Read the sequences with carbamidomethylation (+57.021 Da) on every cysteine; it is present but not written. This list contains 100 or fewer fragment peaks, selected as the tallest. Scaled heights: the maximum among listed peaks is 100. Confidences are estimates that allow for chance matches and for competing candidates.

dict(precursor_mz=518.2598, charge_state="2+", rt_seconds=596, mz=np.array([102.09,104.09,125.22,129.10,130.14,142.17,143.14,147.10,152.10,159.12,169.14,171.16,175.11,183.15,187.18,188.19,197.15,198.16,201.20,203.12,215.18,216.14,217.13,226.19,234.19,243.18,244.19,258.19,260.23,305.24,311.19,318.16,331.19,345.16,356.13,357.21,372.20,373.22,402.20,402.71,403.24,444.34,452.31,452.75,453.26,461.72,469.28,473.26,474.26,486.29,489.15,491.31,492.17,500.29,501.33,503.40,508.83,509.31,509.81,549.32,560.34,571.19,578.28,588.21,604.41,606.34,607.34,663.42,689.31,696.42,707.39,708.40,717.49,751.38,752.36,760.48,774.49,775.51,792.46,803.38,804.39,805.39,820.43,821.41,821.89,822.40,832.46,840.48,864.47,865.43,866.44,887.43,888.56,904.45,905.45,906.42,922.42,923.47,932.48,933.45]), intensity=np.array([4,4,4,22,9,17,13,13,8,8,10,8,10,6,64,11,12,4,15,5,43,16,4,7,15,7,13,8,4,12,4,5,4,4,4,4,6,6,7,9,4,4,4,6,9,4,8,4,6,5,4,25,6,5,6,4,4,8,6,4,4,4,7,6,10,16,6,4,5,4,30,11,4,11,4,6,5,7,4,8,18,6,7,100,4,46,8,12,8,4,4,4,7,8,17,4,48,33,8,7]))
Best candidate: LTNTDWASK 0.99
Theoretical neutral mass: 1034.5033 Da
Precursor error: +1.7 ppm
Intensity explained: 52%
Backbone bonds with an ion: 8 of 8
From protein: Glutamine--scyllo-inositol transaminase (Nmar_1748, A9A2W7)
Location: 340-348
Organism: Nitrosopumilus maritimus
Assigned peaks: 129.10 = y1-H2O+ | 147.10 = y1+ | 159.12 = imm(W) | 187.18 = a2+ | 197.15 = b2-H2O+ | 215.18 = b2+ | 234.19 = y2+ | 305.24 = y3+ | 311.19 = b3-H2O+ | 473.26 = y4-H2O+ | 474.26 = y4-NH3+ | 491.31 = y4+ | 492.17 = y4+ 13C | 509.31 = parent-H2O++ | 606.34 = y5+ | 607.34 = y5+ 13C | 707.39 = y6+ | 708.40 = y6+ 13C | 803.38 = y7-H2O+ | 804.39 = y7-NH3+ | 805.39 = y7-NH3+ 13C | 821.41 = y7+ | 904.45 = y8-H2O+ | 905.45 = y8-NH3+ | 906.42 = y8-NH3+ 13C | 922.42 = y8+ | 923.47 = y8+ 13C

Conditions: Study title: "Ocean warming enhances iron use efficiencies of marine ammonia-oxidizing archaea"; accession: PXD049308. Organism of origin: Nitrosopumilus maritimus SCM1. Recorded for this sample: strain: SCM1; material: whole cells; medium: trace metal clean medium with 1 mM ammonia. Enzyme used for proteolysis: trypsin. For these measurements the instrument was Orbitrap Fusion. Fragment masses are of low resolution, good to about 0.5 m/z.